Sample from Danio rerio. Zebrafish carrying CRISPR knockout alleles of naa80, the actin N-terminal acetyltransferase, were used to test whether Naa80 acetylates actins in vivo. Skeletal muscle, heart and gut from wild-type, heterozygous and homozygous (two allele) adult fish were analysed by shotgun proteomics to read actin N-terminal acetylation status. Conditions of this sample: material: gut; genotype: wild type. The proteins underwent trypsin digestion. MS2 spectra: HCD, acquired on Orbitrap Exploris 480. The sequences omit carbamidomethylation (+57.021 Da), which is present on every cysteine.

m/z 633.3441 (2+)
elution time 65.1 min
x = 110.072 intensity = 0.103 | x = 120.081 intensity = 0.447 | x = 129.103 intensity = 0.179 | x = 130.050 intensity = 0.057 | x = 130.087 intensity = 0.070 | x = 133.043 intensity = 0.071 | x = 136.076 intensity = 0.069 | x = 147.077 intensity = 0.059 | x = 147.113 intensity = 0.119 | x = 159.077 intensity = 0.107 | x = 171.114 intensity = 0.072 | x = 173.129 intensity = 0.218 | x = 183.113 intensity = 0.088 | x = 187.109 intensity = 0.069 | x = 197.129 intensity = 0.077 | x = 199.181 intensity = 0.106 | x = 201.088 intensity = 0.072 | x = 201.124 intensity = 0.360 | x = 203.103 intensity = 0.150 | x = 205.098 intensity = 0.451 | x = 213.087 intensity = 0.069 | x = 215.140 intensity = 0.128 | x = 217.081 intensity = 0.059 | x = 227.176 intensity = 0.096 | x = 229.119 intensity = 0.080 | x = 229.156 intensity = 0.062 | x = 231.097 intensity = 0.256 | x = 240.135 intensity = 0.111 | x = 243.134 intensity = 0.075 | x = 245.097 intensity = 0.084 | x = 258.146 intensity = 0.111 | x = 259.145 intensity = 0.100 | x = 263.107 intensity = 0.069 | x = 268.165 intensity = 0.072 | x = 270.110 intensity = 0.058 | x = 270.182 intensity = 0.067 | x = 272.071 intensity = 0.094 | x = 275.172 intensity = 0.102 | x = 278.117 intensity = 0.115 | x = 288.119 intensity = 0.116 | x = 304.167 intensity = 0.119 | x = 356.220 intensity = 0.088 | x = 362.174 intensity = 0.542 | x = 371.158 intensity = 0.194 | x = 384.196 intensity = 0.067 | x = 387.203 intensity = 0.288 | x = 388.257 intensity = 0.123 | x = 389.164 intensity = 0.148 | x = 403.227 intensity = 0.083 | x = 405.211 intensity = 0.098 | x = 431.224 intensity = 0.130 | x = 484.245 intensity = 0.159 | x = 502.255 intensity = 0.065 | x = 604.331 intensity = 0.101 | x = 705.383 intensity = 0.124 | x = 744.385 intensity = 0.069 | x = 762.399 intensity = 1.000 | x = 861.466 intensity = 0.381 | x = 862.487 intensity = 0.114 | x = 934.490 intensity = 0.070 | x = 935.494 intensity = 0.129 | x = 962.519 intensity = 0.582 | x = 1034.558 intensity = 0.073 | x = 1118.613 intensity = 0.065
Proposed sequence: FGVTVGTSELQK
Estimated confidence: very high
Runners-up: none
Modified residues: none; Elemental formula: C56H92N14O19; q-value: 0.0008; Organism: Danio rerio; Observed mass: 1264.674 Da; Residues whose order the peaks leave open: S8-E9
Fragment matches:
120.081	imm. F
129.103	y1-H2O
130.087	y1-NH3
147.113	y1
159.077	internal-GT
173.129	internal-VT-CO
183.113	internal-VT-H2O
201.124	internal-VT
205.098	b2
215.140	internal-EL-CO
217.081	internal-SE
243.134	internal-EL
258.146	y2-NH3
275.172	y2
304.167	b3
387.203	b4-H2O
388.257	y3
405.211	b4
604.331	y5
705.383	y6
744.385	y7-H2O
762.399	y7
861.466	y8
962.519	y9
1118.613	y11